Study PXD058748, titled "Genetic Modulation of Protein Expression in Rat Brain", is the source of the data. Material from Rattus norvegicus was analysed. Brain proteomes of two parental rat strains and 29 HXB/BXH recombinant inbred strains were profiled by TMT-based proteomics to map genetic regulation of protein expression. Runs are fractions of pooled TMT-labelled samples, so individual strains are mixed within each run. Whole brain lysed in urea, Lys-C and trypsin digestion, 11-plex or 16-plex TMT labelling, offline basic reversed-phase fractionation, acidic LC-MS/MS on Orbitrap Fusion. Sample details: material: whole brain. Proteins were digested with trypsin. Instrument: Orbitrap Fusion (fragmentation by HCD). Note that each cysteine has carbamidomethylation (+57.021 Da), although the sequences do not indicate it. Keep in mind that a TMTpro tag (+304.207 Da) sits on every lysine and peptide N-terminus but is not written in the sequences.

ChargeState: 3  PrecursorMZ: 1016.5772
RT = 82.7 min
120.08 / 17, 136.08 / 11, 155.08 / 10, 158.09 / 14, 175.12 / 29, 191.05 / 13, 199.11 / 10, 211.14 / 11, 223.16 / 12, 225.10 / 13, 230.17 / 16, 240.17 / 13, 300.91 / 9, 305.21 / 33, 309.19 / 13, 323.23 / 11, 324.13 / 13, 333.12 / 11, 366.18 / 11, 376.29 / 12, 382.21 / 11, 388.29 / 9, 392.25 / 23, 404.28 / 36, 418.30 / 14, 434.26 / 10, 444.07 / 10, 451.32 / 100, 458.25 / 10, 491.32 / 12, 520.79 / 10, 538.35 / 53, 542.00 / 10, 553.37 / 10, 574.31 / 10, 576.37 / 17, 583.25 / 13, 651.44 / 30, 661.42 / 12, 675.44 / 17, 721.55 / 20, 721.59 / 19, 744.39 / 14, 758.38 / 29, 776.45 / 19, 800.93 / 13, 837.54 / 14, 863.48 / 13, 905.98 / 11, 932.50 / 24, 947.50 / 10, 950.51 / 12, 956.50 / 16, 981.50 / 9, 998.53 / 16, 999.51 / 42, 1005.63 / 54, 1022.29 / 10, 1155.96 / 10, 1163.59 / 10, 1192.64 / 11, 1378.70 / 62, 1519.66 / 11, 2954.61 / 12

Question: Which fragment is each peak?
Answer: {"451.32": "y1 +K", "538.35": "y2 +S", "651.44": "y3 +L", "837.54": "y5 +SV", "1005.63": "y7 +PA", "404.28": "b1 +V", "491.32": "b2 +S", "661.42": "b4 +LG", "776.45": "b5 +D", "863.48": "b6 +S", "950.51": "b7 +S", "1192.64": "b9 +LE", "1378.70": "b11 +AD", "758.38": "b12²⁺ +H", "932.50": "b7-H2O", "905.98": "b15-H2O²⁺", "956.50": "b16-H2O²⁺", "376.29": "a1", "211.14": "int. IP", "324.13": "int. ADH", "366.18": "int. DHI", "305.21": "cleaved tag"}

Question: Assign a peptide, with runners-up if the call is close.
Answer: VSLGDSSLEADHIISTIPASVLSK
Reliability: confident
Other candidates: n/a

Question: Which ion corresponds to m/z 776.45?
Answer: Peak at m/z 776.45, assigned b5: the first 5 residues (VSLGD), charge 1+.

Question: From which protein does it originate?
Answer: Amine oxidase (Ppox, D3ZVN7), residues 281 to 304.